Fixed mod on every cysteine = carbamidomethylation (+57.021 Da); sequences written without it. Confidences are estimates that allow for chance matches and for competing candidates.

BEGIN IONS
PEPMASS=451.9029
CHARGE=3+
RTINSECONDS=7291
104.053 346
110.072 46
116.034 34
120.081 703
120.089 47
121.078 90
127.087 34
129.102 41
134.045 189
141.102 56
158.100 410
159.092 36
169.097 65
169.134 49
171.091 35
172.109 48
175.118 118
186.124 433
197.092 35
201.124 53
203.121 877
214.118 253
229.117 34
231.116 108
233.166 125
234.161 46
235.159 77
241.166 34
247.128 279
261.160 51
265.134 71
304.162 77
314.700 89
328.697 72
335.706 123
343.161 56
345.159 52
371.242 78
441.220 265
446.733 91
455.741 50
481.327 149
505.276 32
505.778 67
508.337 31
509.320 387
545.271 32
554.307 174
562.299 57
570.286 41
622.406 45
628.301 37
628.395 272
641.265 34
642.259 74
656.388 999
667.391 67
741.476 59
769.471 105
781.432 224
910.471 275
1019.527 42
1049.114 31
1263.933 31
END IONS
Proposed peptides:
1. MVNVENLIHER: secure, 99%
Mods: none
Theoretical neutral mass: 1352.6871 Da
Precursor mass error: -0.1 ppm
Intensity explained: 32%
Bonds covered: 9 of 10
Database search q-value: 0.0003
Measured neutral mass: 1352.687 Da
Assignments: imm(M) 104.053, imm(H) 110.072, y1 175.118, a2 203.121, b2 231.116, y2 304.162, internal-NVE 343.161, b3 345.159, y3 441.220, y7-H2O++ 446.733, y7++ 455.741, y8++ 505.276, y4 554.307, y9++ 562.299, y5 667.391, y6 781.432, y7 910.471

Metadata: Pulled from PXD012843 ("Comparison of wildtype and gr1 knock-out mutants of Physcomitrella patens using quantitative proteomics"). The sample is from Physcomitrium patens. Sample conditions: material: protonema; treatment: high light; time: 1 h; mixed genotypes: wild type background (plastid roGFP2 sensor line) and gr1 knockout. Cleavage enzyme: trypsin. The peptide ions were fragmented by HCD; the mass spectrometer was Q Exactive.